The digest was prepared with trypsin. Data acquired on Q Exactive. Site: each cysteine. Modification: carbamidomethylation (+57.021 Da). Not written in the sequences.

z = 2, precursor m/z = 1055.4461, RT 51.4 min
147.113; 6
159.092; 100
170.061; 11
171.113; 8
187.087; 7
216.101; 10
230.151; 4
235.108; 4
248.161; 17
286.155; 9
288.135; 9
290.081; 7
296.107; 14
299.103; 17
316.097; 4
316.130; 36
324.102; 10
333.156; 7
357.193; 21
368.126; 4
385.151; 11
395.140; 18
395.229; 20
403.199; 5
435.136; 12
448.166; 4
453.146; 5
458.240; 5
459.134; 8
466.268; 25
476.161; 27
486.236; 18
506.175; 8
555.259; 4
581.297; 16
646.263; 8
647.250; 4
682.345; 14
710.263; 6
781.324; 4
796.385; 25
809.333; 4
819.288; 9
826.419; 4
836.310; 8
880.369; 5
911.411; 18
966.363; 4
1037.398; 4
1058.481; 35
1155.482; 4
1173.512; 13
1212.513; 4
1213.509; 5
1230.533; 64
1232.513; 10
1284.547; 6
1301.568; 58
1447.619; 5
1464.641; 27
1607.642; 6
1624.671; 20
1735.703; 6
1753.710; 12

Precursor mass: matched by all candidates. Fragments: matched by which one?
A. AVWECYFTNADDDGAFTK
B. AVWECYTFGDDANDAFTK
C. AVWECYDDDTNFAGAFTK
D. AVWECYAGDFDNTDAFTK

Answer: D, AVWECYAGDFDNTDAFTK. How many b and y ions match? 13 for A, 14 for B, 13 for C and 21 for D.

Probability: 99%
Fragment matches:
ion	m/z
y1	147.113
y2	248.161
y3	395.229
y4	466.268
y5	581.297
y6	682.345
y7	796.385
y8	911.411
y9	1058.481
y10	1173.512
y11	1230.533
y12	1301.568
y13	1464.641
y14	1624.671
y15	1753.710
b2	171.113
b3	357.193
b4	486.236
b5	646.263
b6	809.333
b7	880.369
y2-H2O	230.151
y11-H2O	1212.513
y11-NH3	1213.509
y12-NH3	1284.547
y13-NH3	1447.619
y14-NH3	1607.642
y15-H2O	1735.703
a4	458.240
int(YA)	235.108
int(VW)	286.155
int(WE-CO)	288.135
int(EC)	290.081
int(CY-CO)	296.107
int(WE)	316.130
int(CY)	324.102
int(CYA)	395.140
int(ECY-H2O)	435.136
int(ECY)	453.146
int(WEC)	476.161
Imm-W	159.092